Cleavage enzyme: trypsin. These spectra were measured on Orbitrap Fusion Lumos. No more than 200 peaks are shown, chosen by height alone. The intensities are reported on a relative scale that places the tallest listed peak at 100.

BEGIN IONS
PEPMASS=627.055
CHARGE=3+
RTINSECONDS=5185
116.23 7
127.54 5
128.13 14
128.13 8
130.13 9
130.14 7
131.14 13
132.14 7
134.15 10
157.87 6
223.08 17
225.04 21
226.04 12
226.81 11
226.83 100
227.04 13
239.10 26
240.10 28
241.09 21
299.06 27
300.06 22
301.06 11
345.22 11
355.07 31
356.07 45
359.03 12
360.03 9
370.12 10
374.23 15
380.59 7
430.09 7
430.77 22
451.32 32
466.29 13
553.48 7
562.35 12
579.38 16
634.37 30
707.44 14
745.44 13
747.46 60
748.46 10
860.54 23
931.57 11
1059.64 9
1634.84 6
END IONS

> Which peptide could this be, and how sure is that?
[+304.2071]-LTDILAAGLQQK[+304.2071]
Confidence in the match: 99%

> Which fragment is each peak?
128.13 reporter, 128.13 reporter, 130.13 reporter, 130.14 reporter, 131.14 reporter, 132.14 reporter, 134.15 reporter, 451.32 y1, 562.35 y2-NH3, 579.38 y2, 634.37 b3, 707.44 y3, 747.46 b4, 748.46 b4 M+1, 860.54 b5, 931.57 b6, 1059.64 b8

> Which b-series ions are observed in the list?
b3, b4, b5, b6 and b8.

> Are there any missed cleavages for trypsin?
Zero.

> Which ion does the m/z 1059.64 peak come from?
The ion at m/z 1059.64 is b8, corresponding to the first 8 residues (LTDILAAG), charge 1+.

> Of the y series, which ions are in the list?
y1, y2 and y3.